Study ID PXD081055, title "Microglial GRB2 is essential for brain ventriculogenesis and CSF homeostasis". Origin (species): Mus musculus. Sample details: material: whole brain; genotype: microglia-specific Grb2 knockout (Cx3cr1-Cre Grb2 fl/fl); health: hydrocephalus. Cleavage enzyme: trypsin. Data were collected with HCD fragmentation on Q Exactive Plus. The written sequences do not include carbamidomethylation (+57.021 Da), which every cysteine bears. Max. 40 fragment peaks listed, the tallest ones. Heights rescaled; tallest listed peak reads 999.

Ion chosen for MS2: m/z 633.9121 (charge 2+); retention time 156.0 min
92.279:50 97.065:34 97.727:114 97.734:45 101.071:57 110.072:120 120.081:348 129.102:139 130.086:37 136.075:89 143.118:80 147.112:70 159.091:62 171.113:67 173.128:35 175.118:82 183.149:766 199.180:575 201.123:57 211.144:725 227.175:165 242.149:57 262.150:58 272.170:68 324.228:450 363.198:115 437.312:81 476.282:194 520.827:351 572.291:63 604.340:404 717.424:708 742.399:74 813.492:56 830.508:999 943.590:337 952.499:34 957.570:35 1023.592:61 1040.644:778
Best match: LIPLLLQLTSR
Probability: 99%
Cleavages seen: 9 of 10
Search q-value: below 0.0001
Source protein: BOS complex subunit NOMO1 (Nomo1, Q6GQT9)
Fragment assignments:
101.071	Imm-Q
175.118	y1
183.149	int. IP-28
199.180	a2
211.144	int. IP
227.175	b2
242.149	int. LQ
262.150	y2
324.228	b3
363.198	y3
437.312	b4
476.282	y4
520.827	y9^2
604.340	y5
717.424	y6
830.508	y7
943.590	y8
1040.644	y9